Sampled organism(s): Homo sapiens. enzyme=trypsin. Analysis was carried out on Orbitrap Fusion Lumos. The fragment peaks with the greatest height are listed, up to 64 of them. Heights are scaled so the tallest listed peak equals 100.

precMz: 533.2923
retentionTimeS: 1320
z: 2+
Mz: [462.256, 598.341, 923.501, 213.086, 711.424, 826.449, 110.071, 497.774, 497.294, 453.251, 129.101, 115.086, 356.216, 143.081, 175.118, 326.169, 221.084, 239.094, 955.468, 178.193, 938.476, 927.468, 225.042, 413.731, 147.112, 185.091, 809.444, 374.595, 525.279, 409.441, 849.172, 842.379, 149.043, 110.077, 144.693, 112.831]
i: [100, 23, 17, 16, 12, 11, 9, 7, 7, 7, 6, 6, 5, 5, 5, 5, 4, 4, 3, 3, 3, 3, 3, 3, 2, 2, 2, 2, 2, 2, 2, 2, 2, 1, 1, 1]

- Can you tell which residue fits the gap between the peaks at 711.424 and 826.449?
  Gap: 115.025 | Match: aspartate (D) | Residue mass: 115.027

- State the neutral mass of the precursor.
  1064.570 Da, found by subtracting 1.00728 from the m/z and multiplying the difference by 2.

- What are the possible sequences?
  * AAPDITGHKR | near certain, 99%

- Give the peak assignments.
  imm H (110.07), a(2) (115.09), b(2) (143.08), y(1) (175.12), PD-CO internal (185.09), PD internal (213.09), PDI internal (326.17), y(6)++ (356.22), y(7)++ (413.73), y(8)-H2O++ (453.25), y(8)++ (462.26), y(4) (497.29), y(9)++ (497.77), y(5) (598.34), y(6) (711.42), y(7) (826.45), y(8) (923.50)

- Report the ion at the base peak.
  Ion: y(8)++. m/z: 462.256. Corresponds to the last 8 residues (PDITGHKR), charge 2+.

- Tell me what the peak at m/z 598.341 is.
  At m/z 598.341 the ion is y(5), which denotes the last 5 residues (TGHKR), charge 1+.